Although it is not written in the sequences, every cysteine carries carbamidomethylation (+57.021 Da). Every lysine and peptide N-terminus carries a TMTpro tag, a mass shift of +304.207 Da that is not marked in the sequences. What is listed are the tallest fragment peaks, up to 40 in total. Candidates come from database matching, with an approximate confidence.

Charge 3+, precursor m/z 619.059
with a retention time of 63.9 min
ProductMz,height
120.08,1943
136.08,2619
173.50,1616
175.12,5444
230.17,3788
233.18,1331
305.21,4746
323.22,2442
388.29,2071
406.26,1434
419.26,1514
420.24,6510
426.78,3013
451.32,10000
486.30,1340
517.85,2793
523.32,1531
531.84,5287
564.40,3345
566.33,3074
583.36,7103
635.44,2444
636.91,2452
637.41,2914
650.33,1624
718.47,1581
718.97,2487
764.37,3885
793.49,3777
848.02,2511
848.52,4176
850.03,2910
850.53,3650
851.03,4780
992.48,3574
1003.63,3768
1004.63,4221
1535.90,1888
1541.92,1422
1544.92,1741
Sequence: DKPLPIPPTLR
How sure: 99%
Formula: C74[13C]14H149N17[15N]4O21; Theoretical neutral mass: 1854.1588 Da; Explained intensity: 45%; Bond coverage: 6 of 10; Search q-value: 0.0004; Measured neutral mass: 1854.155 Da
Identified fragments: 175.12 [y1], 305.21 [whole tag], 420.24 [b1], 426.78 [b2^2], 486.30 [y4], 531.84 [b4^2], 566.33 [y5-NH3], 583.36 [y5], 636.91 [b6^2], 637.41 [b6^2 M+1], 718.47 [y10^2], 718.97 [y10^2 M+1], 793.49 [y7], 1003.63 [y9], 1004.63 [y9 M+1]

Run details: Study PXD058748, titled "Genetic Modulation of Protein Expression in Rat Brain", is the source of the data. Sample species: Rattus norvegicus. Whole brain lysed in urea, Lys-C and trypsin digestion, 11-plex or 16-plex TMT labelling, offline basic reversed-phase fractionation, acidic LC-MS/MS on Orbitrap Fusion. Sample details: material: whole brain. Protein cleavage by trypsin. Spectra from Orbitrap Fusion, fragmentation method HCD.